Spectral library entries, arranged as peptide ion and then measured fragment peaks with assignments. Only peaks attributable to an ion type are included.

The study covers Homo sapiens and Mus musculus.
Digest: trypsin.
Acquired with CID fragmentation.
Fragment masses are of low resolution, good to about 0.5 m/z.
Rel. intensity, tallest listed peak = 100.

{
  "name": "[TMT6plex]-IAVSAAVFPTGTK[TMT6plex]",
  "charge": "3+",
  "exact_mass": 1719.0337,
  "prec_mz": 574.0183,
  "mz": [366.7, 371.7, 376.2, 421.2, 431.4, 440.5, 477.3, 490.0, 495.0, 534.3, 543.6, 568.1, 613.6, 617.4, 635.3, 673.1, 714.3, 732.5, 733.4, 742.4, 841.5, 842.5, 879.6, 988.6],
  "int": [39, 14, 9, 73, 21, 32, 7, 7, 100, 11, 14, 9, 20, 8, 7, 7, 24, 51, 22, 11, 24, 16, 7, 27],
  "assignment": ["y5++", "b6++", "y1+", "b7++", "y6-H2O++", "y6++", "y2+", "y7++", "b8++", "y3+", "b9++", "p-H2O+++", "b11-H2O++", "y4-H2O+", "y4+", "b12++", "y5-H2O+", "y5+", "y5+ iso1", "b6+", "b7+", "b7+ iso1", "y6+", "b8+"]
}
Estimated probability: 0.99

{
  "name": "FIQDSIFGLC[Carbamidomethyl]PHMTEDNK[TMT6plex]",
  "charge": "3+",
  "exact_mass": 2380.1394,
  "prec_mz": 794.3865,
  "mz": [389.3, 504.2, 552.4, 573.2, 680.8, 704.4, 705.5, 708.0, 737.6, 766.1, 833.5, 835.3, 839.7, 851.4, 896.0, 939.8, 946.4, 997.1, 1021.4, 1022.6, 1061.3],
  "int": [6, 3, 13, 3, 48, 6, 3, 23, 14, 66, 3, 4, 100, 4, 13, 16, 3, 18, 13, 6, 16],
  "assignment": ["b3+", "b4+", "y7++", "b5-H2O+", "y9++", "b6+", "b6+ iso1", "y16+++", "y10++", "y11++", "b7-H2O+", "y5+", "y12++", "b7+", "y13++", "y14++", "b16++", "y15++", "b9+", "b9+ iso1", "y16++"]
}
Estimated probability: 0.99